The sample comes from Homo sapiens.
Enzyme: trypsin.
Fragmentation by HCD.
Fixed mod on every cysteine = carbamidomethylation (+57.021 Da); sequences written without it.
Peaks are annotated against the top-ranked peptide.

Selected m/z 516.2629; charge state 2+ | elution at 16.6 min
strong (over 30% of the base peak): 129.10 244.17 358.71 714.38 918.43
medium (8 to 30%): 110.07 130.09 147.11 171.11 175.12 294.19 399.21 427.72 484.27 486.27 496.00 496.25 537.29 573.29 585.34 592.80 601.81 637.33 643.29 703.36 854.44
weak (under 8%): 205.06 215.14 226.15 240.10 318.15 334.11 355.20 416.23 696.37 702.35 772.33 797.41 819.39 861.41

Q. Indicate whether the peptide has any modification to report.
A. Yes. Present: oxidation on M3.

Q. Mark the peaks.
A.
129.10 → y1-H2O
130.09 → y1-NH3
147.11 → y1
171.11 → b2
226.15 → y2-H2O
244.17 → y2
318.15 → b3
334.11 → GM[Oxidation]E internal
355.20 → y3-NH3
484.27 → precursor-CH4SO²⁺
486.27 → y4
585.34 → y5
696.37 → y6-H2O
714.38 → y6
797.41 → y7-CH4SO
854.44 → y8-CH4SO
861.41 → y7
918.43 → y8

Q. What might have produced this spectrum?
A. LGM[Oxidation]EVNQPK (99%)

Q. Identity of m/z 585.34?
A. The ion observed at m/z 585.34 is y5. It represents the last 5 residues (VNQPK), charge 1+.

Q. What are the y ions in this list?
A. y1, y2, y4, y5, y6, y7 and y8.

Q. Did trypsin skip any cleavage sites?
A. No site was missed.